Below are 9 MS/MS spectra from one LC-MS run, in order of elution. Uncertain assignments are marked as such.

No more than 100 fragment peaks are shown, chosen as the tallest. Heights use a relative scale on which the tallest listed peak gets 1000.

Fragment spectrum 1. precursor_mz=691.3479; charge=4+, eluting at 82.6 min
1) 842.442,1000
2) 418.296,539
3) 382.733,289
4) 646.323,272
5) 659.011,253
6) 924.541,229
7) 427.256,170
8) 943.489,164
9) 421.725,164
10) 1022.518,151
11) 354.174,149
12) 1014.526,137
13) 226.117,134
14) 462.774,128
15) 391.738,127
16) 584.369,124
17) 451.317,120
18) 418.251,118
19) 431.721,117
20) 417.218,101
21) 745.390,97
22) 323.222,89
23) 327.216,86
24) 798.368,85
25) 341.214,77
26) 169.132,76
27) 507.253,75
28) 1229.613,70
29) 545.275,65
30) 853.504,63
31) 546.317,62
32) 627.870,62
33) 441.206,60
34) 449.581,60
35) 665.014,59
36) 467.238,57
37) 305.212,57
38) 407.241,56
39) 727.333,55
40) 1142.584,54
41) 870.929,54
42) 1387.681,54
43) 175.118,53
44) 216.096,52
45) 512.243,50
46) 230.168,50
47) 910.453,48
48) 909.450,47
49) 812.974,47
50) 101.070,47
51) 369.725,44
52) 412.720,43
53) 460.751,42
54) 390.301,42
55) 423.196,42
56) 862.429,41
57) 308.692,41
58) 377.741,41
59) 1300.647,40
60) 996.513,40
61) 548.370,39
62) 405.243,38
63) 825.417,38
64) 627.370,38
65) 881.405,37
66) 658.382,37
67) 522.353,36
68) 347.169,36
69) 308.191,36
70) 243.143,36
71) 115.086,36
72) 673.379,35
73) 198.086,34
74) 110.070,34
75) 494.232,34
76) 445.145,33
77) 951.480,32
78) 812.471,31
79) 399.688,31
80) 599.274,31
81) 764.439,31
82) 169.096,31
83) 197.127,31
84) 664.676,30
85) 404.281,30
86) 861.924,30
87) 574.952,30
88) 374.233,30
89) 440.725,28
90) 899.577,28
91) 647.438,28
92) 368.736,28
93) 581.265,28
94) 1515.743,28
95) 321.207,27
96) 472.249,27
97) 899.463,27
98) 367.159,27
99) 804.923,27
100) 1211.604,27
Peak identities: y1 = 175.118 | y4 = 417.218 | y5 = 545.275 | y6 = 646.323 | y7 = 745.390 | y8 = 842.442 | y8(2+) = 421.725 | y9 = 943.489 | y9(2+) = 472.249 | y10 = 1014.526 | y11 = 1142.584 | y12 = 1229.613 | y13 = 1300.647 | y14 = 1387.681 | y15 = 1515.743 | y17(2+) = 870.929 | b1 = 418.296 | b6 = 951.480 | b7 = 1022.518 | y8-NH3 = 825.417 | y8-H2O(2+) = 412.720 | y10-H2O = 996.513 | y12-H2O = 1211.604 | y17-H2O(2+) = 861.924 | b3-H3PO4 = 584.369 | b5-H2O = 862.429 | b6-H3PO4 = 853.504 | b7-H3PO4 = 924.541 | a1 = 390.301 | internal AP = 169.096 | internal PV-CO = 169.132 | internal PV = 197.127 | internal QS-H2O = 198.086 | internal QS = 216.096 | internal PQ = 226.117 | internal PQQ = 354.174 | internal PQQS = 441.206 | internal PQQSA = 512.243 | internal PQQSAS = 599.274 | imm Q = 101.070 | tag ion = 305.212
Possible identities:
1. [+304.2071]-LPS[+79.9663]PTAAPQQSASQATPVTQGQGR - 0.98

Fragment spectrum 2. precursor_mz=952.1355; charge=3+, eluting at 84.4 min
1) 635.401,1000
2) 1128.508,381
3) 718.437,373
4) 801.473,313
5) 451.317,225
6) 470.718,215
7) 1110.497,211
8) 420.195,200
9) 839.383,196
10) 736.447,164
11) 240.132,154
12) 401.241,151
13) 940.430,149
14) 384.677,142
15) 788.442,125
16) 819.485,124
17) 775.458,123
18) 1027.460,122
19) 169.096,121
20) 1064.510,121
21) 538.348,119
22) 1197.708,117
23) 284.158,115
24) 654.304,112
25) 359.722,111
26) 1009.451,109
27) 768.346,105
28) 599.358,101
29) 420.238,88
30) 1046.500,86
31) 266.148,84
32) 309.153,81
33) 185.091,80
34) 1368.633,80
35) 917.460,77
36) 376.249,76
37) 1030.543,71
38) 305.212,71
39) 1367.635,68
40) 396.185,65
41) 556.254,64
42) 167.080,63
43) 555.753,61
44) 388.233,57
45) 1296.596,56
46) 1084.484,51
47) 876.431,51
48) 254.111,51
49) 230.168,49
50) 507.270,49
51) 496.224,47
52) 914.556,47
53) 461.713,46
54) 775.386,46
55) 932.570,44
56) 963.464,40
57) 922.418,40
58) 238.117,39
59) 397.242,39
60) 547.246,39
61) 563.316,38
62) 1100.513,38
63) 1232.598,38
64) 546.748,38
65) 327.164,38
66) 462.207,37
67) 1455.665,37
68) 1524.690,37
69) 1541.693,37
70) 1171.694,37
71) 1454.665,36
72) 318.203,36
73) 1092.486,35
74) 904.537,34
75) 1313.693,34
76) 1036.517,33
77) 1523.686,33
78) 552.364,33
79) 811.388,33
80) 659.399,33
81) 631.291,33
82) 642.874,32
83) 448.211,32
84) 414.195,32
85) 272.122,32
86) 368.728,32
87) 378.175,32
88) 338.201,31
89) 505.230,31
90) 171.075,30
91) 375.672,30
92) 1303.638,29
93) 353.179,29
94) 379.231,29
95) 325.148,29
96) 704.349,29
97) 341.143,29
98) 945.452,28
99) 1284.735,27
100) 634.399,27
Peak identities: y1 = 451.317 | y2 = 538.348 | y3 = 635.401 | y3(2+) = 318.203 | y5 = 917.460 | y6 = 1030.543 | y9 = 1313.693 | b1 = 420.238 | b2 = 507.270 | b3 = 654.304 | b4 = 768.346 | b5 = 839.383 | b6 = 940.430 | b7 = 1027.460 | b8 = 1128.508 | b10 = 1296.596 | b11 = 1367.635 | b12 = 1454.665 | b13 = 1541.693 | y4-H3PO4 = 718.437 | y4-H3PO4(2+) = 359.722 | y5-H3PO4 = 819.485 | y6-H3PO4 = 932.570 | b4-CH4SO = 704.349 | b5-CH4SO = 775.386 | b6-CH4SO = 876.431 | b6-H2O = 922.418 | b7-CH4SO = 963.464 | b7-H2O = 1009.451 | b8-CH4SO = 1064.510 | b8-H2O = 1110.497 | b10-CH4SO = 1232.598 | b11-CH4SO = 1303.638 | b13-H2O = 1523.686 | a5 = 811.388 | a8 = 1100.513 | internal SP-H2O = 167.080 | internal PA = 169.096 | internal SP = 185.091 | internal PAA = 240.132 | internal SSP-H2O = 254.111 | internal PSV-H2O = 266.148 | internal SSP = 272.122 | internal PSV = 284.158 | internal PAAS = 327.164 | internal PSVL = 397.242 | internal PAASS = 414.195 | tag ion = 305.212 | b11 M+1 = 1368.633 | b12 M+1 = 1455.665 | b13-H2O M+1 = 1524.690
Possible identities:
1. [+304.2071]-DSM[+15.9949]NATSTPAASSPSVLTT[+79.9663]PSK[+304.2071] - 0.65
2. [+304.2071]-DSM[+15.9949]NATSTPAASSPSVLT[+79.9663]TPSK[+304.2071] - 0.35
The fragments leave the site open.

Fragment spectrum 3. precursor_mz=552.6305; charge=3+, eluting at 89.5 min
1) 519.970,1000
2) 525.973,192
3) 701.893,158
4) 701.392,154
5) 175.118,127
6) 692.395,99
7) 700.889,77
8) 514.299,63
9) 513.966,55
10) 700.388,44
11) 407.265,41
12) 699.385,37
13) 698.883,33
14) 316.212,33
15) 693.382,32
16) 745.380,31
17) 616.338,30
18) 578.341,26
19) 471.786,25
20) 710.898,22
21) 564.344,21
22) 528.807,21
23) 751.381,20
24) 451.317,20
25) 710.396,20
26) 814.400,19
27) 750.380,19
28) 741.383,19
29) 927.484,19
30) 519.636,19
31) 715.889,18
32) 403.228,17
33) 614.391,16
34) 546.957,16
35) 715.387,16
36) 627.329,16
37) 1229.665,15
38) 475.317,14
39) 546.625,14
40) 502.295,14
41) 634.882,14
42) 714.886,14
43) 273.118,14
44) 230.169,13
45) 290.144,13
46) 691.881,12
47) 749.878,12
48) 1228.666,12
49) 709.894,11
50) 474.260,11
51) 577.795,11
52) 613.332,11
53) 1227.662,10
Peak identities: y1 = 175.118 | y2 = 290.144 | y3 = 403.228 | y4 = 502.295 | y5 = 616.338 | y6 = 745.380 | b2 = 475.317 | b3(2+) = 316.212 | b7(2+) = 577.795 | b8(2+) = 627.329 | b10(2+) = 741.383 | y2-NH3 = 273.118 | y7-H3PO4 = 814.400 | y8-H3PO4 = 927.484 | b3-NH3 = 614.391 | b5-H3PO4(2+) = 407.265 | b6-H3PO4(2+) = 471.786 | b7-H3PO4(2+) = 528.807 | b8-H3PO4(2+) = 578.341 | b9-H3PO4(2+) = 634.882 | b10-H3PO4(2+) = 692.395 | precursor-H3PO4(3+) = 519.970 | precursor-H2O(3+) = 546.625 | precursor-NH3(3+) = 546.957
Possible identities:
1. [+304.2071]-GIRLS[+79.9663]ENVIDR - 0.98

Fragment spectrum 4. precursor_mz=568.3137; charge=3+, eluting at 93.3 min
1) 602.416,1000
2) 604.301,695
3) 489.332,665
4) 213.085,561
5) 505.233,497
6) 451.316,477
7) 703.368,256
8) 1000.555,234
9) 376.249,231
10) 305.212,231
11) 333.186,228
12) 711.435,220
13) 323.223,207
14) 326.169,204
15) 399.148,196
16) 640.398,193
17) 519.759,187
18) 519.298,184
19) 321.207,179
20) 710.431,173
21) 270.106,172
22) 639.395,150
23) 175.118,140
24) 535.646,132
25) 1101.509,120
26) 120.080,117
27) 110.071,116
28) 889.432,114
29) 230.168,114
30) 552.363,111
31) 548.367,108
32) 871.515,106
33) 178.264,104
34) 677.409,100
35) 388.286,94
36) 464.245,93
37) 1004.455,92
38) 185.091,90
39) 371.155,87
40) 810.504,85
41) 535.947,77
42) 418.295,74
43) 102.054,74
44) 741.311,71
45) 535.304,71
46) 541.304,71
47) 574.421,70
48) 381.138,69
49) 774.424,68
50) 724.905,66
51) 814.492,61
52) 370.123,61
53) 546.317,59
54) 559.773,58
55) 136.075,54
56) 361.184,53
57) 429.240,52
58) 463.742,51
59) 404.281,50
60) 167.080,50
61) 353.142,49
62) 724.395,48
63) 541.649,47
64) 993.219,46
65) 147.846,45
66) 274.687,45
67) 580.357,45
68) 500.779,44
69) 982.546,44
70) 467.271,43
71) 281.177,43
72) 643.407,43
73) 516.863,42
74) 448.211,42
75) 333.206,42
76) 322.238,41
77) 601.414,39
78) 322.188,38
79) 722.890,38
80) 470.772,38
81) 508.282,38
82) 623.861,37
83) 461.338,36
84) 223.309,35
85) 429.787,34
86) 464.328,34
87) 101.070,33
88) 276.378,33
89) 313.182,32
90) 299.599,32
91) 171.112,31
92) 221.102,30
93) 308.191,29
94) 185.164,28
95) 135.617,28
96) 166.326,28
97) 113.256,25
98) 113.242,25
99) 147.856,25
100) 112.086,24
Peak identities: y1 = 175.118 | y3 = 333.186 | y4 = 448.211 | y5 = 505.233 | y6 = 604.301 | y7 = 703.368 | y9 = 889.432 | y10 = 1004.455 | y11 = 1101.509 | b1 = 376.249 | b2 = 489.332 | b3 = 602.416 | b5 = 814.492 | b6 = 871.515 | b7 = 1000.555 | b7-H2O = 982.546 | a2 = 461.338 | a3 = 574.421 | internal PDG = 270.106 | internal LPD = 326.169 | internal PDGE = 399.148 | imm E = 102.054 | imm R-NH3 = 112.086 | tag ion = 305.212
Possible identities:
1. [+304.2071]-AILPDGEVVGDSAR - 0.99

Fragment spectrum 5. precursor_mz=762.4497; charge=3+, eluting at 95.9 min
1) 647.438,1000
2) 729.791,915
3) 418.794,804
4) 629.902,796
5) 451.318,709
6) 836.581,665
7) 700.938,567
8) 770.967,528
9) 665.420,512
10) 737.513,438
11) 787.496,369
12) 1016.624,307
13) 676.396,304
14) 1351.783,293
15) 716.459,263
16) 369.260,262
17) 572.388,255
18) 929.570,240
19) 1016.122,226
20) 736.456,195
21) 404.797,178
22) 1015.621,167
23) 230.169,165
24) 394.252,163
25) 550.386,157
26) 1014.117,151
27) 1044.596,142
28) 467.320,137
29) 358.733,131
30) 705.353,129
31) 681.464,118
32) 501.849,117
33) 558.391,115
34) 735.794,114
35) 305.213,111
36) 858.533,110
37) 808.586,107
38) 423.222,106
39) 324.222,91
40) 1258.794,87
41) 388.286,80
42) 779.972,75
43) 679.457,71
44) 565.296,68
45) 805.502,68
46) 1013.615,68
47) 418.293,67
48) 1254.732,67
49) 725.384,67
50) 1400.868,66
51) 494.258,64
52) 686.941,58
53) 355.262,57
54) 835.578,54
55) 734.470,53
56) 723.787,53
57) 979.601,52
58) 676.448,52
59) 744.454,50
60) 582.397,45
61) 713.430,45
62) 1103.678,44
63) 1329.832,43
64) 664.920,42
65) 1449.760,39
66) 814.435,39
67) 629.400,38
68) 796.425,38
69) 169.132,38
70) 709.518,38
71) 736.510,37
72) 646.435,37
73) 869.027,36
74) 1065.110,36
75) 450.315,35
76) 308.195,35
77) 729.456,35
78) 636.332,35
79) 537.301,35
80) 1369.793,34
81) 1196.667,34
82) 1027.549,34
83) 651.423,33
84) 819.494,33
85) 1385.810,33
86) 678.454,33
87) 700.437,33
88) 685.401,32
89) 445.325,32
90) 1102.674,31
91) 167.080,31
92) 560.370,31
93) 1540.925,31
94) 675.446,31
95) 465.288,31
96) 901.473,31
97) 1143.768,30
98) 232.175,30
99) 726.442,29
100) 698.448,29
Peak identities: y1 = 451.318 | y2 = 550.386 | y3 = 647.438 | y3(2+) = 324.222 | y4 = 814.435 | y7 = 1027.549 | y11 = 1449.760 | y11(2+) = 725.384 | b1 = 737.513 | b1(2+) = 369.260 | b2 = 836.581 | b2(2+) = 418.794 | b3(2+) = 467.320 | b5 = 1143.768 | b5(2+) = 572.388 | b6 = 1258.794 | b6(2+) = 629.902 | b7 = 1329.832 | b7(2+) = 665.420 | b8 = 1400.868 | b8(2+) = 700.938 | b9(2+) = 736.456 | y4-H3PO4 = 716.459 | y4-H2O = 796.425 | y4-H3PO4(2+) = 358.733 | y5-H3PO4 = 787.496 | y5-H3PO4(2+) = 394.252 | y6-H3PO4 = 858.533 | y7-H3PO4 = 929.570 | y7-H3PO4(2+) = 465.288 | y8-H3PO4 = 1044.596 | y10-H3PO4 = 1254.732 | y11-H3PO4 = 1351.783 | y11-H3PO4(2+) = 676.396 | b10-H3PO4 = 1540.925 | b10-H3PO4(2+) = 770.967 | b11-H3PO4(2+) = 819.494 | b12-H3PO4(2+) = 869.027 | a1 = 709.518 | a2 = 808.586 | precursor-H3PO4(3+) = 729.791 | internal PPI = 308.195 | internal PPID = 423.222 | internal PPIDA = 494.258 | internal PPIDAA = 565.296 | tag ion = 305.213
Possible identities:
1. [+304.2071]-K[+304.2071]VPPIDAAAS[+79.9663]PVK[+304.2071] - 0.99

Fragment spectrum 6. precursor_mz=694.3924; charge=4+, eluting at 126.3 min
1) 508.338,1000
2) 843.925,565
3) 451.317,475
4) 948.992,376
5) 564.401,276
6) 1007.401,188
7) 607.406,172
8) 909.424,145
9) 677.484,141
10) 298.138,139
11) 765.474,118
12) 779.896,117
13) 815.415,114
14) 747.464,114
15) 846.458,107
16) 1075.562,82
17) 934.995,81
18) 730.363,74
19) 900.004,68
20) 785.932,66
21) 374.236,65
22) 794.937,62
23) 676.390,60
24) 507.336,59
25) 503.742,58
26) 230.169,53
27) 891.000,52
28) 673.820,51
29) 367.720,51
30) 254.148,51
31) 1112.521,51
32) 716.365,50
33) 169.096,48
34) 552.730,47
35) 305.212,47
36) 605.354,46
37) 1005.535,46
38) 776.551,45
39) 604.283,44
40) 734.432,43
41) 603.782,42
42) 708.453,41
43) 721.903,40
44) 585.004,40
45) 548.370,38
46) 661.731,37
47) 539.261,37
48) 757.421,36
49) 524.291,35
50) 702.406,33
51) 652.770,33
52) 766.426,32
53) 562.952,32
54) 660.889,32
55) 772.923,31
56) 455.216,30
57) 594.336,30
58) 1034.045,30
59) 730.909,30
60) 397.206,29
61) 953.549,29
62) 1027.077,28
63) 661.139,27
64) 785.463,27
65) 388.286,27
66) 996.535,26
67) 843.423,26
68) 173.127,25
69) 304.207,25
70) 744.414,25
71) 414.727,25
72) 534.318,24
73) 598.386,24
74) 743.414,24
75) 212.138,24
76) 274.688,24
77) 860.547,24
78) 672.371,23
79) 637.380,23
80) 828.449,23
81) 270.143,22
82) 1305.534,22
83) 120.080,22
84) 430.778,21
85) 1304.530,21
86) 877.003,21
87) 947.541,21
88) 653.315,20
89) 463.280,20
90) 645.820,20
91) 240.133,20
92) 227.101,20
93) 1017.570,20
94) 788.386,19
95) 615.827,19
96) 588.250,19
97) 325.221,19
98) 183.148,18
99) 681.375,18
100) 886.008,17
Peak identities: y1 = 451.317 | y2 = 508.338 | y3 = 607.406 | y3(2+) = 304.207 | y4 = 708.453 | y5 = 765.474 | b2 = 463.280 | b3 = 534.318 | b4 = 605.354 | b5 = 676.390 | b9 = 1112.521 | b11(2+) = 673.820 | b12(2+) = 730.363 | b13(2+) = 779.896 | b14(2+) = 815.415 | b15(2+) = 843.925 | b17(2+) = 948.992 | b18(2+) = 1005.535 | b19(2+) = 1034.045 | y5-H2O = 747.464 | y5-H2O(2+) = 374.236 | y6-H2O = 860.547 | y6-H2O(2+) = 430.778 | b7-H3PO4 = 846.458 | b12-H3PO4(2+) = 681.375 | b13-H3PO4(2+) = 730.909 | b14-H3PO4(2+) = 766.426 | b15-H3PO4(2+) = 794.937 | b17-H3PO4(2+) = 900.004 | b18-H2O(2+) = 996.535 | b20-H2O(2+) = 1075.562 | internal PA = 169.096 | tag ion = 305.212
Possible identities:
1. [+304.2071]-SAAAATS[+79.9663]PAPHLVAGPLLGTVGK[+304.2071] - 0.85
2. [+304.2071]-SAAAAT[+79.9663]SPAPHLVAGPLLGTVGK[+304.2071] - 0.10
The fragments leave the site open.

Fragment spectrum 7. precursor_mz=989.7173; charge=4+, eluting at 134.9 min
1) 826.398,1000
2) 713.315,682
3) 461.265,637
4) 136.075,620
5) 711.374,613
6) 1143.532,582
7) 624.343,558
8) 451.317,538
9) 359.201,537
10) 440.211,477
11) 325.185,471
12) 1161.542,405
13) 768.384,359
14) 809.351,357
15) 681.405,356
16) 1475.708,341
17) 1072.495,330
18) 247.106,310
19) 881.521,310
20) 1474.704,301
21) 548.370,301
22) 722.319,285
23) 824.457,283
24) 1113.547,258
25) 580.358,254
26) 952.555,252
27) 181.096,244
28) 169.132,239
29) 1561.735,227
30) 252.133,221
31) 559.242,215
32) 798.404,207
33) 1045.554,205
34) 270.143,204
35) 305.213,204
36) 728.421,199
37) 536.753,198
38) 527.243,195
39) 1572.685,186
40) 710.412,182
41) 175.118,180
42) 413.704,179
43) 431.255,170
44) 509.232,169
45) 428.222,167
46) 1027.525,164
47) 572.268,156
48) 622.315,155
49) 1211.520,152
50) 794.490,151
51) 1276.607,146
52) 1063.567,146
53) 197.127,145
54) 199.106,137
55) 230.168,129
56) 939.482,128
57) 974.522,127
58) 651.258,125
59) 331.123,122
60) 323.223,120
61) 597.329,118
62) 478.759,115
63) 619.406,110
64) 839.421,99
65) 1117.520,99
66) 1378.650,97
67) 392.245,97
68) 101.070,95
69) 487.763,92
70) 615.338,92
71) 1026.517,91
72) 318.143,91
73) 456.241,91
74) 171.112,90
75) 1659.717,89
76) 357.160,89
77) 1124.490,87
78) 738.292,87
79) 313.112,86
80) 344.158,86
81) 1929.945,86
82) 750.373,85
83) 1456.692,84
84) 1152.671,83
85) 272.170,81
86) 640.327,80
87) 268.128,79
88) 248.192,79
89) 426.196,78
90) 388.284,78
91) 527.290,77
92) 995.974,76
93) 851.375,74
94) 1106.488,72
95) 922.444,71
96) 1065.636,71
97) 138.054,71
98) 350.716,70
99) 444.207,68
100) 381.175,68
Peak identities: y1 = 175.118 | y3 = 359.201 | y6 = 722.319 | y7 = 809.351 | y10 = 1124.490 | y11 = 1211.520 | y14 = 1572.685 | y15 = 1659.717 | b1 = 392.245 | b2 = 559.242 | b4 = 713.315 | b5 = 826.398 | b8 = 1161.542 | y4-H3PO4 = 428.222 | y5-H3PO4 = 527.290 | y6-H3PO4 = 624.343 | y7-H3PO4 = 711.374 | y8-H3PO4 = 824.457 | y9-H3PO4 = 939.482 | y10-H3PO4 = 1026.517 | y10-H2O = 1106.488 | y11-H3PO4 = 1113.547 | y12-H3PO4 = 1276.607 | y14-H3PO4 = 1474.704 | y15-H3PO4 = 1561.735 | y19-H3PO4 = 1929.945 | b2-H3PO4 = 461.265 | b4-H3PO4 = 615.338 | b5-H3PO4 = 728.421 | b7-H2O = 1072.495 | b8-H3PO4 = 1063.567 | b8-H2O = 1143.532 | a5 = 798.404 | internal PV-CO = 169.132 | internal GL = 171.112 | internal PT-H2O = 181.096 | internal PV = 197.127 | internal PT = 199.106 | internal TAP-H2O = 252.133 | internal TAP = 270.143 | internal QDS-H2O = 313.112 | internal PVQ = 325.185 | internal QDS = 331.123 | internal PVQD = 440.211 | internal QDSL = 444.207 | internal PTAVS = 456.241 | internal PVQDS = 527.243 | internal PVQDSL = 640.327 | internal PTYSSD = 651.258 | imm Q = 101.070 | imm Y = 136.075 | tag ion = 305.213 | y14-H3PO4 M+1 = 1475.708
Possible identities:
1. [+304.2071]-SS[+79.9663]PGLYTAPVQDSLQPTAVSPTYSSDISPVS[+79.9663]PSR - 0.98

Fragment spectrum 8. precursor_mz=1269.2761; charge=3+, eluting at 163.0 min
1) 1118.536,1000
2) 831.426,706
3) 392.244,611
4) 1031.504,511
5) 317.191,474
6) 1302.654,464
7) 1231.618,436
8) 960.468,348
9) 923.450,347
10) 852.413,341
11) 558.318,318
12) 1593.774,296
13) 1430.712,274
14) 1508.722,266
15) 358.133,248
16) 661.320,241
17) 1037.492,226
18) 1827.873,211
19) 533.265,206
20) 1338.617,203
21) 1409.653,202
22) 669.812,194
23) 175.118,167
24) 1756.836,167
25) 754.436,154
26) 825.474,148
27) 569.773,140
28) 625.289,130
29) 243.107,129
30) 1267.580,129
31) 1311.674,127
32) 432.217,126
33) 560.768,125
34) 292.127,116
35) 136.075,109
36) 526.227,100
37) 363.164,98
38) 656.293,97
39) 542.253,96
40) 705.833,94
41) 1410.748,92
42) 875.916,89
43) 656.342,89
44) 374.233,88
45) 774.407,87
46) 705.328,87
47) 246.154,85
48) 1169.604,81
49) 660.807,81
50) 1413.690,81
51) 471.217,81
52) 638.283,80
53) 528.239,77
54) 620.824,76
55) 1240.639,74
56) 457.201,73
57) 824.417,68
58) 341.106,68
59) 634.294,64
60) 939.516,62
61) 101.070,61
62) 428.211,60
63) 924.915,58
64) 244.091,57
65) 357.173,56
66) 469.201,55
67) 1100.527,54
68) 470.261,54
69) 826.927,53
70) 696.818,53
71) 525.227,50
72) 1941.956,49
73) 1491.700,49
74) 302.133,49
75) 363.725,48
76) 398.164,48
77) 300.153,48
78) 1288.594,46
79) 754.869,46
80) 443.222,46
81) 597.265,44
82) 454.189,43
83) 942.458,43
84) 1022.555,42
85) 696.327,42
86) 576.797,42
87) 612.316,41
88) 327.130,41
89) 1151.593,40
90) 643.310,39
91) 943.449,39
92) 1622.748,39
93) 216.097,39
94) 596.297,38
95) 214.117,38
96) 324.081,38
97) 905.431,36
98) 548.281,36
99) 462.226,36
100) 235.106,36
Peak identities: y1 = 175.118 | y2 = 246.154 | y3 = 317.191 | y4 = 432.217 | y5 = 533.265 | y6 = 661.320 | y7 = 774.407 | y8 = 831.426 | y9 = 960.468 | y10 = 1031.504 | y11 = 1118.536 | y12 = 1231.618 | y13 = 1302.654 | y14 = 1430.712 | y15 = 1593.774 | y16 = 1756.836 | y17 = 1827.873 | b1 = 392.244 | b3 = 656.293 | b5 = 852.413 | b6 = 923.450 | b7 = 1037.492 | b9 = 1267.580 | b10 = 1338.617 | b11 = 1409.653 | b12 = 1508.722 | y6-H2O = 643.310 | y9-H2O = 942.458 | y9-NH3 = 943.449 | y11-H2O = 1100.527 | y14-NH3 = 1413.690 | b3-H3PO4 = 558.318 | b3-H2O = 638.283 | b5-H3PO4 = 754.436 | b6-H3PO4 = 825.474 | b6-H2O = 905.431 | b7-H3PO4 = 939.516 | b9-H3PO4 = 1169.604 | b10-H3PO4 = 1240.639 | b11-H3PO4 = 1311.674 | b12-H3PO4 = 1410.748 | b12-NH3 = 1491.700 | a5 = 824.417 | internal VN = 214.117 | internal NT = 216.097 | internal AY = 235.106 | internal NQ = 243.107 | internal QD = 244.091 | internal YQ = 292.127 | internal DIA = 300.153 | internal TEA = 302.133 | internal YY = 327.130 | internal QDI = 357.173 | internal NQD = 358.133 | internal YQA = 363.164 | internal QDIA = 428.211 | internal VNQD = 457.201 | internal NQDI = 471.217 | internal AYYQ = 526.227 | imm Q = 101.070 | imm Y = 136.075
Possible identities:
1. [+304.2071]-SPS[+79.9663]PVANTEAAVNQDIAYYQALSAEGLQTDAAR - 0.95
2. [+304.2071]-S[+79.9663]PSPVANTEAAVNQDIAYYQALSAEGLQTDAAR - 0.05
The fragments leave the site open.

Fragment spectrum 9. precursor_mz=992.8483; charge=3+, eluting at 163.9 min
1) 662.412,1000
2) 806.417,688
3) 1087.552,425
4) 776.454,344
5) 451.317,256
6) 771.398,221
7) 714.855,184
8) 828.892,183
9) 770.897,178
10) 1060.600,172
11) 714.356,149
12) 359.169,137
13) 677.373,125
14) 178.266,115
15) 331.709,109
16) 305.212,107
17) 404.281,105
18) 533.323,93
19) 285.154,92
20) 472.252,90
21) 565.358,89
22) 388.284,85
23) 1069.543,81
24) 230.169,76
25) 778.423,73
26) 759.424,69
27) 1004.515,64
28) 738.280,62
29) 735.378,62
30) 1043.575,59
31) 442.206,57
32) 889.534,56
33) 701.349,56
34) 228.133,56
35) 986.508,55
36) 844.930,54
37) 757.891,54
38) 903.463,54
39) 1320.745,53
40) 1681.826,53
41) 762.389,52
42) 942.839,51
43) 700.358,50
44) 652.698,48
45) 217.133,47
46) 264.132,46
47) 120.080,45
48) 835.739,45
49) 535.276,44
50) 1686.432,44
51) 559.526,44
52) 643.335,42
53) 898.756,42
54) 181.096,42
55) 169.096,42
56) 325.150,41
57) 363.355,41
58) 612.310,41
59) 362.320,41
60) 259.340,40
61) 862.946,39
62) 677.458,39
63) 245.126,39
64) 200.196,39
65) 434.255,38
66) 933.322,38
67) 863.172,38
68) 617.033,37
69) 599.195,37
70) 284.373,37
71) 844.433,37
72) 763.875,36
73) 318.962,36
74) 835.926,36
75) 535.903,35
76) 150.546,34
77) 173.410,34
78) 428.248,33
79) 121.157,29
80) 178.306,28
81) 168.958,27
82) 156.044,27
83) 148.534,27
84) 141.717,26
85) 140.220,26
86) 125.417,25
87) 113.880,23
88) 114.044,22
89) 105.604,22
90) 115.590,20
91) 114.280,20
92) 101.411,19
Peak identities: y1 = 451.317 | y2 = 565.358 | y3 = 662.412 | y3(2+) = 331.709 | y4 = 776.454 | y5 = 889.534 | y7 = 1060.600 | y9 = 1320.745 | b1 = 404.281 | b2 = 533.323 | b4 = 677.373 | b5 = 806.417 | b6 = 903.463 | b7 = 1004.515 | y4-NH3 = 759.424 | y7-NH3 = 1043.575 | b7-H2O = 986.508 | b8-H3PO4 = 1087.552 | a5 = 778.423 | internal PF-CO = 217.133 | internal NL = 228.133 | internal PF = 245.126 | internal IGN = 285.154 | internal PFN = 359.169 | internal PFNL = 472.252 | internal PTT[+79.9663]PFN = 738.280 | imm F = 120.080 | tag ion = 305.212
Possible identities:
1. [+304.2071]-VEGSEPTT[+79.9663]PFNLFIGNLNPNK[+304.2071] - 0.98

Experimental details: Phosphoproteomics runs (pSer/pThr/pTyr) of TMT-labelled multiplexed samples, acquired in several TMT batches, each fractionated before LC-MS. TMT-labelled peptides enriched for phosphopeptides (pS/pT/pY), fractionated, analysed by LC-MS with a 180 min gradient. Enzyme used for proteolysis: trypsin. Fragmentation by HCD.